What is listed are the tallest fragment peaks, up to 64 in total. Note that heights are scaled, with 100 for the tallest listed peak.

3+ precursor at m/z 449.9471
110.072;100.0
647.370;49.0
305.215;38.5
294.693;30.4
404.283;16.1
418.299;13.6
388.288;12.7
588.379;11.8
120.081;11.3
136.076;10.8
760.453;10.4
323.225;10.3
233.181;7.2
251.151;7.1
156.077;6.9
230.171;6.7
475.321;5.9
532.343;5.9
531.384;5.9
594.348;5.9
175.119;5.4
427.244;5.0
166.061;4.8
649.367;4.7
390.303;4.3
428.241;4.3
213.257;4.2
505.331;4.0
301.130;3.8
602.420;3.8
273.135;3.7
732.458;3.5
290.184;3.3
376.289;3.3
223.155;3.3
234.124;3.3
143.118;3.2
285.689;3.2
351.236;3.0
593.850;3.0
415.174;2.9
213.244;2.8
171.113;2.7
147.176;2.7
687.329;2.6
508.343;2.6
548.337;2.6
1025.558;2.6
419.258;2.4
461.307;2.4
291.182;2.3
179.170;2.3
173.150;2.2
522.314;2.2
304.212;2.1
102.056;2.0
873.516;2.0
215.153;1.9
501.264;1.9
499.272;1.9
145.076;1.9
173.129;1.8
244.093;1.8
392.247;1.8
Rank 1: (+304.21)-VAGDLHK(+304.21) 85%
Modified residues: a TMTpro tag on the N-terminus and a TMTpro tag on K7; Molecular formula: C48[13C]14H104N12[15N]4O16; Precursor mass error: +2.0 ppm; Backbone bonds with an ion: 5 of 6; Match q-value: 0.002; Protein: Kinectin (KTN1, Q86UP2); Protein's organism: Homo sapiens; Precursor neutral mass: 1346.819 Da
Labelled peaks:
588.379  y2
294.693  y2++
351.236  y3++
873.516  y5
404.283  b1
475.321  b2
532.343  b3
647.370  b4
760.453  b5
376.289  a1
732.458  a5
223.155  internal-LH-CO
244.093  internal-AGD
251.151  internal-LH
110.072  imm. H
305.215  intact tag

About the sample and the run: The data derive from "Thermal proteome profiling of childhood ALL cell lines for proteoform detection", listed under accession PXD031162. Sample: Homo sapiens. The sample: material: cells; health: childhood B cell precursor acute lymphoblastic leukemia; extract: soluble protein after heat treatment; fraction: 55. Digest: trypsin. Spectra were acquired by HCD fragmentation; the instrument was Q Exactive HF.